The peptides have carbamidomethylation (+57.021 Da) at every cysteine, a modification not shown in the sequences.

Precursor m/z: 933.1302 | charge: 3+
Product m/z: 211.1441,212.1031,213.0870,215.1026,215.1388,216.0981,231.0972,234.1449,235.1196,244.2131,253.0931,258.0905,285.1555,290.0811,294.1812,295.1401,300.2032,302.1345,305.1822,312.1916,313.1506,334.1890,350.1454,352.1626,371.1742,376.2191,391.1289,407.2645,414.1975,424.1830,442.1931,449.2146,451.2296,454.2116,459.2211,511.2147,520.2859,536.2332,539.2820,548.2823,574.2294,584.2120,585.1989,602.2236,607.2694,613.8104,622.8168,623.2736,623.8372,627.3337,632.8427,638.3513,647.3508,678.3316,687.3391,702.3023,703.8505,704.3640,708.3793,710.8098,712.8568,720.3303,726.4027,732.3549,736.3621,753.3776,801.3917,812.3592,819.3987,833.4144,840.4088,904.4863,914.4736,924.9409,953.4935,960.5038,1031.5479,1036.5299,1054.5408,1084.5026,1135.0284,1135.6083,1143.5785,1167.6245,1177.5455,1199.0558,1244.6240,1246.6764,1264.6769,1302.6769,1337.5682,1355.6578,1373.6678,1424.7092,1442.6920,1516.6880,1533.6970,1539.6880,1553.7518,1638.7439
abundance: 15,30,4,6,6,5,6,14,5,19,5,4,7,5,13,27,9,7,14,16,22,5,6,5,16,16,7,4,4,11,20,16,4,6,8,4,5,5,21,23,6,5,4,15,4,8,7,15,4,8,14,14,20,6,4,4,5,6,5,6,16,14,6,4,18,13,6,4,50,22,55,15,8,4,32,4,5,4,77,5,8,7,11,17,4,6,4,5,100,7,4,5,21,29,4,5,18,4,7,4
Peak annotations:
211.1441  int(IP)
212.1031  int(PN)
213.0870  int(TE-H2O)
215.1026  int(DV)
215.1388  int(IT)
216.0981  int(NT)
231.0972  int(TE)
234.1449  y2
235.1196  int(PH)
253.0931  int(HD)
258.0905  int(CP)
290.0811  int(EC)
294.1812  int(PIT-H2O)
295.1401  int(PNT-H2O)
302.1345  int(SDV)
305.1822  y3
312.1916  int(PIT)
313.1506  int(PNT)
334.1890  b3
350.1454  int(PHD)
352.1626  int(HDV)
371.1742  int(CPI)
376.2191  y4
391.1289  int(TEC)
442.1931  int(PNTE)
449.2146  b4
451.2296  int(HDVV)
520.2859  a5
539.2820  y5
548.2823  b5
602.2236  int(PNTEC)
613.8104  b12-H2O^2
622.8168  b12^2
623.8372  y12-H2O^2
627.3337  int(PITISD)
632.8427  y12^2
638.3513  y6
647.3508  b6
678.3316  b13-H2O^2
687.3391  b13^2
703.8505  y13-H2O^2
712.8568  y13^2
753.3776  y7
801.3917  b8-H2O
819.3987  b8
840.4088  y8
914.4736  b9-H2O
924.9409  y17-NH3^2
953.4935  y9
1036.5299  y10-H2O
1054.5408  y10
1143.5785  b11
1167.6245  y11
1244.6240  b12
1246.6764  y12-H2O
1264.6769  y12
1355.6578  b13-H2O
1373.6678  b13
1424.7092  y13
1533.6970  b14
1553.7518  y14
Rank 1: VPHDVVGDIPNTECPITISDVYAASK - almost certain, 99%
Explained intensity: 77%
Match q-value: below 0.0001
Species: Entamoeba histolytica

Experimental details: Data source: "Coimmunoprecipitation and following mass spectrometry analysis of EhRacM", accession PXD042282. Species: Entamoeba histolytica HM-1:IMSS. Experimental condition: strain: HM-1:IMSS; material: trophozoites; genotype: empty vector (pEhEx-HA mock); treatment: DSP crosslinking; medium: BIS medium; extract: anti-HA co-immunoprecipitation eluate. Protein digestion was performed with trypsin. What were the spectra measured on? Orbitrap Fusion Lumos.